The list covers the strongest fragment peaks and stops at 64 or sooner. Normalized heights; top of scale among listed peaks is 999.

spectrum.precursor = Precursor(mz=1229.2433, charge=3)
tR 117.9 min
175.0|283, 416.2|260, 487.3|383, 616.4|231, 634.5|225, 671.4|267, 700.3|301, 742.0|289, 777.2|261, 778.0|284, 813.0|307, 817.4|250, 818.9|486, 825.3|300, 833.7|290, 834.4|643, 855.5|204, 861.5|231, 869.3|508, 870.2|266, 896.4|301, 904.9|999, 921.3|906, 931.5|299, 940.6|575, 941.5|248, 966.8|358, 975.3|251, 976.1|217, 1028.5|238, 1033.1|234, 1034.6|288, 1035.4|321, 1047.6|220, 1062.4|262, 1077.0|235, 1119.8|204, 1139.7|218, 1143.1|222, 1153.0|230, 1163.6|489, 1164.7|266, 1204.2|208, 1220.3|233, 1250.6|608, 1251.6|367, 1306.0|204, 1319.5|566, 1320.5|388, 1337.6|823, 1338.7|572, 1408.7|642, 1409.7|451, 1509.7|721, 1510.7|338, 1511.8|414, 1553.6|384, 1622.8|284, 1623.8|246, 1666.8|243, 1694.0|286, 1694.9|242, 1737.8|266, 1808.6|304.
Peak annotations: y3 +QLR at 416.2, y4 +A at 487.3, y5 +E at 616.4, y6 +W(diox) at 834.4, y7 +S at 921.3, y8 +L at 1034.6, y9 +E at 1163.6, y10 +S at 1250.6, y11 +S at 1337.6, y12 +A at 1408.7, y13 +T at 1509.7, y14 +L at 1622.8, y15 +A at 1694.0, b8 at 975.3, b9 +S at 1062.4, b12 +AAD at 1319.5, b13²⁺ +Y at 742.0, b14 +A at 1553.6, b14²⁺ at 777.2, b15 +L at 1666.8, b15²⁺ at 833.7, b16 +A at 1737.8, b16²⁺ at 869.3, b17²⁺ +A at 904.9, b18²⁺ +A at 940.6, b22²⁺ at 1139.7, y6-NH3 at 817.4, b2 or y1 at 175.0, y9+i at 1164.7, y10+i at 1251.6, b12+i at 1320.5, y11+i at 1338.7, y12+i at 1409.7, y13+i at 1510.7, y14+i at 1623.8, y15+i at 1694.9
Likeliest peptide: SSEEEHEFSAADYALAAALALTASSELSW(diox)EAQLR
Assignment confidence: strong, 90%
Modifications: dioxidation on W29
Chemical formula: C159H241N41O60
Intensity explained: 67%
Species: Homo sapiens
Measured neutral mass: 3684.708 Da
Order not fixed by the main ion series: S1-F8, A10-D12, Q32-R34

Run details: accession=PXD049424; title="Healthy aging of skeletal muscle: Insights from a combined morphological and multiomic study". The sample analysed here came from Homo sapiens. Sample conditions: material: skeletal muscle biopsy; clinical group: healthy (no neuromuscular disorder); extract: whole tissue protein lysate, tryptic digest. Proteins were digested with trypsin. Note that the data were acquired on Orbitrap Fusion Lumos with HCD fragmentation. Fragment tolerance: 0.5 m/z.